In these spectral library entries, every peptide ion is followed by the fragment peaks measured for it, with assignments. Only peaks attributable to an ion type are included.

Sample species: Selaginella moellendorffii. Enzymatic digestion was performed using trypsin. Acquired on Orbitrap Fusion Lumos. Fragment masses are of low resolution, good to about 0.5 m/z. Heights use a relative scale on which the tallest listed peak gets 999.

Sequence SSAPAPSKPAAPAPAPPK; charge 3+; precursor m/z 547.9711
246.12 | 38 (b_3+)
339.39 | 59 (y_7++)
466.51 | 999 (y_15+++)
483.38 | 103 (b_11++)
490.35 | 395 (y_16+++)
509.50 | 34 (y_5+)
615.18 | 183 (y_13++)
677.56 | 114 (y_7+)
699.23 | 712 (y_15++)
734.81 | 175 (y_16++)
Reliability: 0.99